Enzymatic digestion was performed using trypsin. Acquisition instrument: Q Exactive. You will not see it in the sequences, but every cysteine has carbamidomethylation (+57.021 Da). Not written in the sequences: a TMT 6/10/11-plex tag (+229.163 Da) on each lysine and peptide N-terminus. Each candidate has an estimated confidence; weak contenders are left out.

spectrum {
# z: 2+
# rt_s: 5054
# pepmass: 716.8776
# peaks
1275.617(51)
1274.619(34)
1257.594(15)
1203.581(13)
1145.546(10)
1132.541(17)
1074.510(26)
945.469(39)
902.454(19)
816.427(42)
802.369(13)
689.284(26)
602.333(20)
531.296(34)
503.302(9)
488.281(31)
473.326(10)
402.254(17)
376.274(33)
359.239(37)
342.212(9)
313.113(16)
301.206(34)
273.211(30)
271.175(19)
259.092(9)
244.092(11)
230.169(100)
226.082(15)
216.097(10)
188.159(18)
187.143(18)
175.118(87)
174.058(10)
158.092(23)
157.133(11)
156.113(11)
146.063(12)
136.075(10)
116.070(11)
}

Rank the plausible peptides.
ATEADVEEALR (confident)

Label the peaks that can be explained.
whole tag: 230.169
y(1): 175.118
b(6): 816.427
b(7): 945.469
y(3): 359.239
b(1): 301.206
b(3): 531.296
y(4): 488.281
a(1): 273.211
b(8): 1074.510
y(1)-17: 158.092
b(4): 602.333
y(8): 902.454
y(2)-17: 271.175
y(10): 1132.541
b(2): 402.254
b(9): 1145.546
a(3): 503.302
int(EE): 259.092
y(3)-17: 342.212

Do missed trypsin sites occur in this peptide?
No missed cleavages.

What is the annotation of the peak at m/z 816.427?
m/z 816.427 is assigned as b(6), that is, the first 6 residues (ATEADV), charge 1+.

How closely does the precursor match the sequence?
The deviation from the calculated m/z of 716.8777 is -0.1 ppm.

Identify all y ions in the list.
y1, y3, y4, y8 and y10.